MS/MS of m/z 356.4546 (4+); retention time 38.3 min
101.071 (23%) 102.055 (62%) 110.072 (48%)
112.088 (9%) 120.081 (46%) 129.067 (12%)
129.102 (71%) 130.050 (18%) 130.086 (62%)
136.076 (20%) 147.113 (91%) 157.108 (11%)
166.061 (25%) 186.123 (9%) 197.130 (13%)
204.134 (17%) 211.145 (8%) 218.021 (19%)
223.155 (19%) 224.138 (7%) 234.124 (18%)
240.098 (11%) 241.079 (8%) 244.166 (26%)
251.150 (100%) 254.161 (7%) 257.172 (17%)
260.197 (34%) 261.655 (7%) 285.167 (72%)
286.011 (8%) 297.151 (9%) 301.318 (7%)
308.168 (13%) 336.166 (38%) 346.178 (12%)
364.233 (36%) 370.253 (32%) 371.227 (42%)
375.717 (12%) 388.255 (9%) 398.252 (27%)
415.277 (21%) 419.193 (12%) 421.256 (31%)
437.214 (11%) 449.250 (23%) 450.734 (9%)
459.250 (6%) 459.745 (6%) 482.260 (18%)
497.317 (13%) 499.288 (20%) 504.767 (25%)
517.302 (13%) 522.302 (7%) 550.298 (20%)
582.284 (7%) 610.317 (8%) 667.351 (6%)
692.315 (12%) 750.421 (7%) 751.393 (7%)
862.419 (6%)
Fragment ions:
147.113,y1
204.134,y2
750.421,y6
375.717,y6(2+)
449.250,y7(2+)
285.167,b2
398.252,b3
129.102,y1-H2O
130.086,y1-NH3
186.123,y2-H2O
504.767,y8-NH3(2+)
257.172,a2
370.253,a3
101.071,imm. Q
112.088,imm. R-NH3
120.081,imm. F
136.076,imm. Y
Possible identities:
1. RQLQFYRNLGK - 99%
Formula: C64H103N21O16
Calculated mass: 1421.7892 Da
Precursor mass error: +0.1 ppm
Protein: Voltage-gated potassium channel subunit beta-2 (Kcnab2, P62482)
Protein's organism: Mus musculus
Measured neutral mass: 1421.789 Da
Looks chimeric with: IHLGEEQLK (3+, m/z 356.20): b2 251.150, y2 260.197, b3 364.233, y3 388.255, b4 421.256, y4 517.302, b5 550.298

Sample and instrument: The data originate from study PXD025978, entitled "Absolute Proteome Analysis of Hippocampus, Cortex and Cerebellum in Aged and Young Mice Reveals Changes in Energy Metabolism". The specimen is from Mus musculus. Cleavage enzyme: trypsin. Instrument = Q Exactive HF; fragmentation = HCD.